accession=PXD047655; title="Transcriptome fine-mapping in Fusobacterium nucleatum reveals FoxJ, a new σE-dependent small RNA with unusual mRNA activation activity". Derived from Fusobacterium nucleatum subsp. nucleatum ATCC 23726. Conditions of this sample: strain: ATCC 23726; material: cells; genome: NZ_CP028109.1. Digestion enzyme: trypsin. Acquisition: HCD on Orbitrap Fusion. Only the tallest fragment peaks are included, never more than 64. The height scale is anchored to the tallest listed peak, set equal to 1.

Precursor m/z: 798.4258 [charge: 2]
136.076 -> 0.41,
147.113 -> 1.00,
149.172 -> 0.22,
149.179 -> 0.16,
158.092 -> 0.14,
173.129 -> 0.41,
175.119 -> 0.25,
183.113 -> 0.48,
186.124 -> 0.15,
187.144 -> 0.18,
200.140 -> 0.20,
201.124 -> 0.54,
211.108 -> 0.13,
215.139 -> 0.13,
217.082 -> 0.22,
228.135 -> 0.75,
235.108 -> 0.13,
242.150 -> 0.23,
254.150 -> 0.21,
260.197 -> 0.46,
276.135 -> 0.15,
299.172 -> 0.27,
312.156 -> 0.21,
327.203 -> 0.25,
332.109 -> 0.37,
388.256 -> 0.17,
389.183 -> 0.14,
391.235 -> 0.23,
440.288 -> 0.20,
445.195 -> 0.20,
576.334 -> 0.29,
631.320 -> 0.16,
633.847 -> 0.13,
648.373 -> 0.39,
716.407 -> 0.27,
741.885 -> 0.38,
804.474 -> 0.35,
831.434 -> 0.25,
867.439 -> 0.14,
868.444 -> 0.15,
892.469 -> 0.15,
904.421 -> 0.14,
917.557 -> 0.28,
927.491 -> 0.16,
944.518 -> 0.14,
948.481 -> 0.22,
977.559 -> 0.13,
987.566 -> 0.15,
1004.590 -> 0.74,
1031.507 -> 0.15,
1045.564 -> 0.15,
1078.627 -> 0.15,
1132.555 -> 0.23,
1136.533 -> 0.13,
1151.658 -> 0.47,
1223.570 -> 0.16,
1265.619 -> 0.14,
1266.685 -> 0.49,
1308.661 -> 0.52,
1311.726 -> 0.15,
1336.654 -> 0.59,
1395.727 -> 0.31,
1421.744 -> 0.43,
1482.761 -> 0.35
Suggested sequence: LSEDFSIRPYGALK (prob. 99%)
Mods: none
Elemental formula: C73H114N18O22
Theoretical neutral mass: 1594.8355 Da
Explained intensity: 61%
Cleavages seen: 12 of 13
Precursor neutral mass: 1594.837 Da
Peak labels: y1 = 147.113 | y2 = 260.197 | y4 = 388.256 | y6 = 648.373 | y7 = 804.474 | y8 = 917.557 | y9 = 1004.590 | y10 = 1151.658 | y10++ = 576.334 | y11 = 1266.685 | y11++ = 633.847 | y12 = 1395.727 | y13 = 1482.761 | y13++ = 741.885 | b2 = 201.124 | b4 = 445.195 | b8 = 948.481 | b11 = 1265.619 | b12 = 1336.654 | y9-NH3 = 987.566 | b2-H2O = 183.113 | b3-H2O = 312.156 | a2 = 173.129 | a12 = 1308.661 | int SE = 217.082 | int FS = 235.108 | int GAL = 242.150 | int SED = 332.109 | int PYGA = 389.183 | Imm-Y = 136.076